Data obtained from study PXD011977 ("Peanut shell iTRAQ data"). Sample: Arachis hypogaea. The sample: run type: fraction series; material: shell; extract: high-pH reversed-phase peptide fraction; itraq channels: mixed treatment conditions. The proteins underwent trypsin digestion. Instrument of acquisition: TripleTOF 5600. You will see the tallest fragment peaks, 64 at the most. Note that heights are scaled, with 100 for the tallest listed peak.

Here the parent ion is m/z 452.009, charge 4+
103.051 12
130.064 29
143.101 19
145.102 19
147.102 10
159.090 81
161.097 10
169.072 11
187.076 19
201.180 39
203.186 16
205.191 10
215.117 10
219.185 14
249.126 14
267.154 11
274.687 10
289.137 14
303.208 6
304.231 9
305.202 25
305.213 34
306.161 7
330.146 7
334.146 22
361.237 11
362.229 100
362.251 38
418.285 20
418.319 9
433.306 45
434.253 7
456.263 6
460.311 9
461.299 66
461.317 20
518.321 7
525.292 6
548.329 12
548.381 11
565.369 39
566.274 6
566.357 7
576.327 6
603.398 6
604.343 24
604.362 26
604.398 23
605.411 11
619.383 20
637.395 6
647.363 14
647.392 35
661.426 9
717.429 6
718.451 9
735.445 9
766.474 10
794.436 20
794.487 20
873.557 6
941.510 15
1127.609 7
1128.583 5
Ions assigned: y2 (565.369), b1 (362.229), b2 (461.299), b3 (647.392), b4 (794.436), b5 (941.510), y2-NH3 (548.329), y3-NH3 (661.426), y4-NH3 (718.451), a2 (433.306), a3 (619.383), Imm-W (159.090)
Plausible peptides:
1. [iTRAQ8plex]-GVWFFEGLNK[iTRAQ8plex], 99%
Mods: an iTRAQ 8-plex tag on the N-terminus and an iTRAQ 8-plex tag on K10; Elemental formula: C73[13C]14H129N19[15N]2O20; Protein: Alpha/beta hydrolase fold-3 domain-containing protein (Ahy_B05g078600, A0A444Z7K0); Location: 268-277; Protein's organism: Arachis hypogaea; Observed mass: 1804.007 Da; Order taken from the database: E6-L8, N9-K10